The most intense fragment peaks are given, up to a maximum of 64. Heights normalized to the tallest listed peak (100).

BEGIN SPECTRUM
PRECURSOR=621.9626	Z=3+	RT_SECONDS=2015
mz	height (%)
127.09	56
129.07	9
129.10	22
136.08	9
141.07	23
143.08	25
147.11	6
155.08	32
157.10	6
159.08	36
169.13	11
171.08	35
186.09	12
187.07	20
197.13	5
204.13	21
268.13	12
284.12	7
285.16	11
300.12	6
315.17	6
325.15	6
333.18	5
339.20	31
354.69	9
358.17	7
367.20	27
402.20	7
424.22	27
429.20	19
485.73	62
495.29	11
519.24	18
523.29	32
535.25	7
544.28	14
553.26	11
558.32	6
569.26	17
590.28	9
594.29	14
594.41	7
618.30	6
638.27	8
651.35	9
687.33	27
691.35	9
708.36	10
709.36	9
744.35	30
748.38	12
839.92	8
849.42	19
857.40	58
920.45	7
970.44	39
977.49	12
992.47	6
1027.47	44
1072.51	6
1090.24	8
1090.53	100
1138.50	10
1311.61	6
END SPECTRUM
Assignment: GEP[+15.9949]GPVGVQGP[+15.9949]P[+15.9949]GPAGEEGK (0.70); alternatively GEPGP[+15.9949]VGVQGP[+15.9949]P[+15.9949]GPAGEEGK (0.05)
Same sequence; the site is what is uncertain.
Labelled peaks (best match): 485.73 y(10) 2+ | 857.40 y(9) | 127.09 internal-GP-CO | 1027.47 y(11) | 970.44 y(10) | 159.08 a(2) | 171.08 internal-P[+15.9949]G | 523.29 internal-P[+15.9949]GPVGV | 155.08 internal-GP | 744.35 y(8) | 687.33 y(7) | 367.20 internal-P[+15.9949]GPV | 424.22 internal-P[+15.9949]GPVG | 143.08 internal-P[+15.9949]G-CO | 129.10 y(1)-H2O | 204.13 y(2) | 187.07 b(2) | 429.20 y(9) 2+ | 519.24 y(5) | 569.26 y(12)-H2O 2+ | 186.09 internal-QG | 268.13 internal-P[+15.9949]GP | 285.16 internal-GVQ | 553.26 b(6) | 169.13 internal-PV-CO | 1138.50 y(12)-NH3 | 691.35 b(8)-H2O | 709.36 b(8) | 590.28 y(6) | 129.07 internal-AG | 284.12 internal-GP[+15.9949]P[+15.9949] | 535.25 b(6)-H2O | 157.10 internal-VG | 300.12 b(3) | 315.17 y(3)-H2O | 1311.61 y(14) | 147.11 y(1) | 197.13 internal-PV | 333.18 y(3)

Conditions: organism=Homo sapiens. The sample: material: laser-microdissected kidney biopsy tissue (FFPE); clinical group: idiopathic nephrotic syndrome. Peptides were generated by digestion with trypsin. The peptide ions were fragmented by HCD; the mass spectrometer was Orbitrap Exploris 480.